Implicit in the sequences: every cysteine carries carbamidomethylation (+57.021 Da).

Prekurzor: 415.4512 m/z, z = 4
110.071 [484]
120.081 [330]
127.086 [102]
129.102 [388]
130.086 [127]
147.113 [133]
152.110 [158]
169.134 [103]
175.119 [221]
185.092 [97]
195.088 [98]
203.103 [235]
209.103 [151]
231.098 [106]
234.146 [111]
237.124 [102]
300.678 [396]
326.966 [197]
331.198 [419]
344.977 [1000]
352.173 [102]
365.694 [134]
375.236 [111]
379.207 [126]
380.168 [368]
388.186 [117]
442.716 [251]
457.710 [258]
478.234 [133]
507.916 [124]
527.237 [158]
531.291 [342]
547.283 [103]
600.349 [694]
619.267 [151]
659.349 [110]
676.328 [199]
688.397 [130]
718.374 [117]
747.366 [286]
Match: M(ox)IKDAEAHAEEDRK (prob. 99%)
Mods: oxidation on M1
Intensity explained: 27%
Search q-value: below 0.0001
Protein match: Chaperone protein DnaK (dnaK, P9WMJ9)
Residues: 489-502
Organism: Mycobacterium tuberculosis
Observed mass: 1657.776 Da
Residues whose order the peaks leave open: M1-E6, E11-D12
Assignments:
  147.113 y1
  152.110 y2 2+
  547.283 y4
  676.328 y5
  747.366 y6
  442.716 y7 2+
  478.234 y8 2+
  388.186 b7 2+
  129.102 y1-H2O
  130.086 y1-NH3
  110.071 Imm-H

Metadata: The sample derives from Mycobacterium tuberculosis H37Rv. Enzyme used for proteolysis: trypsin. What were the spectra measured on? Orbitrap Eclipse.